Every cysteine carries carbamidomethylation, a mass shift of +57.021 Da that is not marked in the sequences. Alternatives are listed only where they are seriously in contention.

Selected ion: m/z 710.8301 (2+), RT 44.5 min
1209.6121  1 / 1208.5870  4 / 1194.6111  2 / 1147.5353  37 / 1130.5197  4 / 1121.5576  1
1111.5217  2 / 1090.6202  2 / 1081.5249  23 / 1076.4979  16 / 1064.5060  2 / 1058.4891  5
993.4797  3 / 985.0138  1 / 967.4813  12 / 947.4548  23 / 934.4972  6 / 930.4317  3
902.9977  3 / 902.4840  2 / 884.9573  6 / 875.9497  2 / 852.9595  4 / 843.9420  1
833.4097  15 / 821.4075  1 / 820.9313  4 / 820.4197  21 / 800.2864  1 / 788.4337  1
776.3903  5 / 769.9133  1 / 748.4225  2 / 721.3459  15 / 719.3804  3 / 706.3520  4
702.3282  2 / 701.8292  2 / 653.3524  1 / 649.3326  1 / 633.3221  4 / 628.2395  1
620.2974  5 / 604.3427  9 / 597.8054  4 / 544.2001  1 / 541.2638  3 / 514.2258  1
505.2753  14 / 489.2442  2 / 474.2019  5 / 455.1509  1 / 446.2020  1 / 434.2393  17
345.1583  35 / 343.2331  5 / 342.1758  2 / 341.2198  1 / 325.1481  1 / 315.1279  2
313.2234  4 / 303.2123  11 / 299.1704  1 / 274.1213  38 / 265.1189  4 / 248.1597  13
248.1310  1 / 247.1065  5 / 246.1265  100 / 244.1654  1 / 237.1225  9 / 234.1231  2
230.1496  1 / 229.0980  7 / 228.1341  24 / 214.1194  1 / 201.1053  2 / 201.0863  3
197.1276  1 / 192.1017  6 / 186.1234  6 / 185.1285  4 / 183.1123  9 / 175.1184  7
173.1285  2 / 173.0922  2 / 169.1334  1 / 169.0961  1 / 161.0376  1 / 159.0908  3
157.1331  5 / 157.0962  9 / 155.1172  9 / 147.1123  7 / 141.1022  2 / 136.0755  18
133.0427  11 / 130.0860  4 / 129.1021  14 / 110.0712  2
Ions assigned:
147.1123	y1 +K
248.1597	y2 +T
434.2393	y3 +W
505.2753	y4 +A
604.3427	y5 +V
776.3903	y7 +GD
833.4097	y8 +G
947.4548	y9 +N
1076.4979	y10 +E
1147.5353	y11 +A
274.1213	b2 +CL
345.1583	b3 +A
474.2019	b4 +E
129.1021	y1-H2O
130.0860	y1-NH3
230.1496	y2-H2O
930.4317	y9-NH3
1058.4891	y10-H2O
628.2395	b6-NH3
800.2864	b8-NH3
133.0427	a1
246.1265	a2
446.2020	a4
701.8292	precursor-H2O++
157.1331	internal LA-CO
173.0922	internal AE-CO
185.1285	internal LA
201.0863	internal AE
315.1279	internal AEN
159.0908	W immonium
702.3282	precursor-H2O++ iso1
Peptide matches:
1. CLAENGGDVAWTK (confidence 0.99)
Calculated monoisotopic mass: 1419.6453 Da
Share of listed intensity explained: 56%
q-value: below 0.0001
Stretches of unproven order: C1-L2, G7-D8
Probable second peptide in the scan: GVAINFVTSDDKR, charge 2, m/z 711.37; its peaks: b2 157.0962, y1 175.1184, b3 228.1341, y2 303.2123, b4 341.2198, y5 620.2974, y6 721.3459, y8 967.4813, y9 1081.5249, y10 1194.6111

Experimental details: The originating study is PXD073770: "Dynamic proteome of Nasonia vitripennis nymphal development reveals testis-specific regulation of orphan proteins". The material is from Nasonia vitripennis. Peptides were produced with trypsin as the protease. Instrument = Q Exactive HF.